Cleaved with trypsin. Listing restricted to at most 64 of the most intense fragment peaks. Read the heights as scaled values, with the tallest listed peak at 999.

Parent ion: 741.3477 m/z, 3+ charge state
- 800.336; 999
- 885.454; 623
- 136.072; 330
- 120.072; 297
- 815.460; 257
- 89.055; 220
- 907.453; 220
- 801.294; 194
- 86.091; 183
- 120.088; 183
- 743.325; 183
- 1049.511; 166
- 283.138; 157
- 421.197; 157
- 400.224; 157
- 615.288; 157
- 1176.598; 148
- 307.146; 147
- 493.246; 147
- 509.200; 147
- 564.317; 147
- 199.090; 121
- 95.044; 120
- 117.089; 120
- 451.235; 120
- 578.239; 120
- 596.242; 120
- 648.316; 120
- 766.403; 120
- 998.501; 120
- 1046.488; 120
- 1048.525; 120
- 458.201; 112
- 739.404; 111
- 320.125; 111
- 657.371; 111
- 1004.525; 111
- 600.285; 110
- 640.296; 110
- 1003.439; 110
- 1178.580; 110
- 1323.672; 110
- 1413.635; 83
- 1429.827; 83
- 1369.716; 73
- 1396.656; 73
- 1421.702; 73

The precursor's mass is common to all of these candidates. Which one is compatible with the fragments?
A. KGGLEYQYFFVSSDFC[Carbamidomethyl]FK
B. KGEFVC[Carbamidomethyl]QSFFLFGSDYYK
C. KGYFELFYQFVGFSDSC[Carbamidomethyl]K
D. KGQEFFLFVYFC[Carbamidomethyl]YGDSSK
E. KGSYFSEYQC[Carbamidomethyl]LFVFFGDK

The answer is KGYFELFYQFVGFSDSC[Carbamidomethyl]K, option C.

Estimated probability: 0.99
Peaks accounted for:
307.146,y2
451.235,int(FVGF)
509.200,y4
578.239,y5-H2O
596.242,y5
743.325,y6
800.336,y7
885.454,b7
1046.488,y9
1048.525,b8
1176.598,b9
1323.672,b10